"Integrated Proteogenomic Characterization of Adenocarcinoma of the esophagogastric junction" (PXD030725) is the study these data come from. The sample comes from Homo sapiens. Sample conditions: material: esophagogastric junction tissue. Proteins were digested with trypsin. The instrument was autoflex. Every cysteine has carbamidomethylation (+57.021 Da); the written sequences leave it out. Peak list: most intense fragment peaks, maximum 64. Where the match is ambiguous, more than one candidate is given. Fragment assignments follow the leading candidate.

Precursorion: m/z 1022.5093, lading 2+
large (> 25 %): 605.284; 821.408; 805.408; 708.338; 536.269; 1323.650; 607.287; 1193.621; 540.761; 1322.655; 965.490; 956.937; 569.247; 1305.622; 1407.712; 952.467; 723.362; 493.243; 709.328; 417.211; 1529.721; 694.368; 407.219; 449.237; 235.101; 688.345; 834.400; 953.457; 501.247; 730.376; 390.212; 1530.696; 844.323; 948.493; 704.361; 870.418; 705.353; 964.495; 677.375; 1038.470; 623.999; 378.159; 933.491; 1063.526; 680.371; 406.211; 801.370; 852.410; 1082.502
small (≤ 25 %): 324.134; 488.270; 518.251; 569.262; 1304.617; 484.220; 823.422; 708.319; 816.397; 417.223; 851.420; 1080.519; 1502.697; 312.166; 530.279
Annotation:
* 406.21 = y3
* 493.24 = y4
* 607.29 = y5
* 708.34 = y6
* 821.41 = y7
* 952.47 = y8
* 1080.52 = y9
* 540.76 = y9(2+)
* 1193.62 = y10
* 1322.66 = y11
* 805.41 = y14(2+)
* 536.27 = b5
* 851.42 = b8
* 964.50 = b9
* 1304.62 = y11-18
* 1305.62 = y11-17
* 417.21 = b4-18
* 518.25 = b5-18
* 605.28 = b6-18
* 704.36 = b7-18
* 823.42 = a8
* 449.24 = internal-FSLT
* 1323.65 = y11+i
Sequence: SFSLTSVELQMLTNSCVK (99%)
Formula: C87H146N22O30S2
Error: +1.2 ppm
Explained intensity: 45%
Cleavages seen: 11 of 17
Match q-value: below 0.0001
From protein: Breakpoint cluster region protein (BCR, P11274)
Observed mass: 2043.004 Da
Stretches of unproven order: S1-L4, S6-V7, C16-K18